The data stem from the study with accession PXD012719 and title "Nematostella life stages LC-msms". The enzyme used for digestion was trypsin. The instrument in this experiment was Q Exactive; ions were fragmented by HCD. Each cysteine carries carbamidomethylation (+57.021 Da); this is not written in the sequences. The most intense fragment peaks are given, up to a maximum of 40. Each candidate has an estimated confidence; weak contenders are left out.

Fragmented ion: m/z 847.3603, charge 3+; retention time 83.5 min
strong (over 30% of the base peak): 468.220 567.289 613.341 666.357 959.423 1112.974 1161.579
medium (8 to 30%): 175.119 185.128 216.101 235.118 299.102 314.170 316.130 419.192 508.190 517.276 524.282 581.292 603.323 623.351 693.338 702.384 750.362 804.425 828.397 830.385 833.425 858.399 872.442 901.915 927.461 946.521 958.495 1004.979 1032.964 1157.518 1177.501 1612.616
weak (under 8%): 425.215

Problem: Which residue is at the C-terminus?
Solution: R = arginine.

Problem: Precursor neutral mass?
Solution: It is 2539.059 Da, since (m/z − 1.00728) × 3 gives that value.

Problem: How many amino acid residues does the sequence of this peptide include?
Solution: 21 amino acid residues.

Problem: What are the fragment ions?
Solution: 175.119 (y1), 613.341 (y6), 693.338 (y12(2+)), 750.362 (y13(2+)), 858.399 (y15(2+)), 901.915 (y16(2+)), 959.423 (y17(2+)), 1032.964 (y18(2+)), 1112.974 (y19(2+)), 1177.501 (y20(2+)), 316.130 (b2)

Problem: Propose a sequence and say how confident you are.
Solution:
1. WECFDSSENPCFRPDPVNAGR 0.99

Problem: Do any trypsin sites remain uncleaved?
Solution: No site was missed.

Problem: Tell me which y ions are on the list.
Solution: y1, y6, y12, y13, y15, y16, y17, y18, y19 and y20.

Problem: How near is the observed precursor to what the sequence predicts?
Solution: m/z (calc) = 847.3621; error = -2.1 ppm.

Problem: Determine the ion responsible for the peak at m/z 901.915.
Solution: The ion observed at m/z 901.915 is y16(2+). It represents the last 16 residues (SSENPCFRPDPVNAGR), charge 2+.